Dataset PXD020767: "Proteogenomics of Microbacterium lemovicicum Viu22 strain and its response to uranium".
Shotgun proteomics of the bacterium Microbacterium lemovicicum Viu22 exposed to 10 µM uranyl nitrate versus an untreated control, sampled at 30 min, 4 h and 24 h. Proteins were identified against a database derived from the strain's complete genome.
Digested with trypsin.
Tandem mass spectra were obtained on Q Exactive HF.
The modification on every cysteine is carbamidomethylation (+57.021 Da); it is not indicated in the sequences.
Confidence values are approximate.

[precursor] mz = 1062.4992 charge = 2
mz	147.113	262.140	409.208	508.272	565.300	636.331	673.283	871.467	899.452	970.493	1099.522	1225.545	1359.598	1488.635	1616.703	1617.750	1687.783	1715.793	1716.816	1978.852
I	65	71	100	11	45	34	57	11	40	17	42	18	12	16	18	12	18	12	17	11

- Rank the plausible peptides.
  TREGNDLIAEMEEAGVFDK
Match confidence: 99%

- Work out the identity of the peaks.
  y1 +K 147.113, y2 +D 262.140, y3 +F 409.208, y4 +V 508.272, y5 +G 565.300, y6 +A 636.331, y11 1225.545, b6 673.283, b8 +LI 899.452, b9 +A 970.493, b10 +E 1099.522, b12 +ME 1359.598, b13 +E 1488.635, b15 +AG 1616.703, b16 +V 1715.793, a16 1687.783

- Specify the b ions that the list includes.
  b6, b8, b9, b10, b12, b13, b15 and b16.

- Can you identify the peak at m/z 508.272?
  The peak at m/z 508.272 comes from y4, that is, the last 4 residues (VFDK), charge 1+.

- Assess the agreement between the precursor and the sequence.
  The m/z should be 1062.4993 in theory, so the error is -0.1 ppm.

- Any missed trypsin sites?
  1: after R2.